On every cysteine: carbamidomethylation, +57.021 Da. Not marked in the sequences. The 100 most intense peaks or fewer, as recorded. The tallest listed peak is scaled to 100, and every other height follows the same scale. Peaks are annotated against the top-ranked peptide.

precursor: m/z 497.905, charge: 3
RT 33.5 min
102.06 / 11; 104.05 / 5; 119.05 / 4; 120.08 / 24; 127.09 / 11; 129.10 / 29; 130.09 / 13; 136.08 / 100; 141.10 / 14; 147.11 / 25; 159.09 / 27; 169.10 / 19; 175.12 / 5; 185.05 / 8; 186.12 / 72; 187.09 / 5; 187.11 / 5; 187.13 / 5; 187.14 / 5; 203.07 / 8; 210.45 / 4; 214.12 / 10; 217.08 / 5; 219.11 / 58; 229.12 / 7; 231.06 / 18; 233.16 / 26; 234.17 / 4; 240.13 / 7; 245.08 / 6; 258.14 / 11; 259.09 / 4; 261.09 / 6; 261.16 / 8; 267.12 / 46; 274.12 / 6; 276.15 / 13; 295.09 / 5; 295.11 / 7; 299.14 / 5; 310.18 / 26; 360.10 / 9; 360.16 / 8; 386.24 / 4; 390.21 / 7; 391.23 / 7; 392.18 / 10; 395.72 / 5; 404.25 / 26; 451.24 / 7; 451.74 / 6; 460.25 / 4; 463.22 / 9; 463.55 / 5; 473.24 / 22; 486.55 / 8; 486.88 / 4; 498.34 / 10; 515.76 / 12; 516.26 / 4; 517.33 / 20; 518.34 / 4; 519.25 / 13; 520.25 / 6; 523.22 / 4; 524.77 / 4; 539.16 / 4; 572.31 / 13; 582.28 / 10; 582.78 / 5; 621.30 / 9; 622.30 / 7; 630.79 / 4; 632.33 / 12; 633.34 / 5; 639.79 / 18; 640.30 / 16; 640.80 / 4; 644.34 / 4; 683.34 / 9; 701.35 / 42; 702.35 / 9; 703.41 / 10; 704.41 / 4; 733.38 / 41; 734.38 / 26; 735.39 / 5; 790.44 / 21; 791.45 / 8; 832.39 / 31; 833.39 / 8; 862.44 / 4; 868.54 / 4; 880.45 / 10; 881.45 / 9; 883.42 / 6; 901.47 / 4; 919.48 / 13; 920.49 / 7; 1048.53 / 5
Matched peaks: y(1)+ 147.11, y(2)+ 276.15, y(3)+ 404.25, y(4)+ 517.33, y(5)+ 703.41, y(6)+ 790.44, y(6)++ 395.72, y(7)+ 919.48, y(7)++ 460.25, y(8)+ 1048.53, y(8)++ 524.77, y(9)++ 582.28, y(10)++ 639.79, b(2)+ 214.12, y(1)-H2O+ 129.10, y(1)-NH3+ 130.09, y(2)-H2O+ 258.14, y(3)-H2O+ 386.24, y(7)-H2O+ 901.47, y(7)-H2O++ 451.24, y(8)-H2O++ 515.76, y(10)-H2O++ 630.79, a(2)+ 186.12, DDE internal 360.10, imm(E) 102.06, imm(W) 159.09, a(2)+ M+1 187.13, y(7)-H2O++ M+1 451.74, y(8)-H2O++ M+1 516.26, y(4)+ M+1 518.34, y(9)++ M+1 582.78, y(10)++ M+1 640.30, y(10)++ M+2 640.80, y(5)+ M+1 704.41, y(6)+ M+1 791.45, y(7)+ M+1 920.49
Rank 1: NVDDEESWIKEK (high)
Modified residues: none
Precursor neutral mass: 1490.693 Da
Order not shown by the fragments: N1-V2

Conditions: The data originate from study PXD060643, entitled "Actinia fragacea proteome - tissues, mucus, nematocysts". Derived from Actinia fragacea. Sample conditions: material: nematocysts; extract: SDT buffer protein extract, trypsin digest. Cleaved with trypsin. Which instrument? Q Exactive HF.